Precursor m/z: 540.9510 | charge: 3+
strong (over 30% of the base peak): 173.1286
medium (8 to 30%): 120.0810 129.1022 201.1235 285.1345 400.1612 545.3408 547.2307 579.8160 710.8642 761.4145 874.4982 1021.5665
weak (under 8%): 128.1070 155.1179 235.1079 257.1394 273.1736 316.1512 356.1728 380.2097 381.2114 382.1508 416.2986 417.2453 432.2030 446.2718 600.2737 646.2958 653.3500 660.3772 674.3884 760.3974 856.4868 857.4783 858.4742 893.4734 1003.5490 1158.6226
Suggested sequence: TVDFHFLTDERIK [99%]
Monoisotopic mass: 1619.8308 Da | Explained intensity: 88% | Protein: Targeting protein for Xklp2 (Tpx2, A2APB8) | Precursor neutral mass: 1619.831 Da
Peaks accounted for: immonium F at 120.0810 | y_1-H2O at 129.1022 | a_2 at 173.1286 | b_2 at 201.1235 | int(FH-CO) at 257.1394 | y_4++ at 273.1736 | int(FH) at 285.1345 | b_3 at 316.1512 | y_6++ at 381.2114 | int(DFH) at 400.1612 | y_3 at 416.2986 | int(FHF) at 432.2030 | y_4 at 545.3408 | int(DFHF) at 547.2307 | y_9++ at 579.8160 | b_5 at 600.2737 | y_10++ at 653.3500 | y_11++ at 710.8642 | y_12++ at 760.3974 | y_6 at 761.4145 | y_7-H2O at 856.4868 | y_7-NH3 at 857.4783 | y_7 at 874.4982 | y_8-H2O at 1003.5490 | y_8 at 1021.5665 | y_9 at 1158.6226

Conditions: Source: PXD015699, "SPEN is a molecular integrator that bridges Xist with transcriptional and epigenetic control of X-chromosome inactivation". Organism: Mus musculus. Sample conditions: material: nuclear extract; extract: GFP-trap immunoprecipitate. Digest: trypsin. The spectra come from Q Exactive HF-X, and fragmentation was by HCD.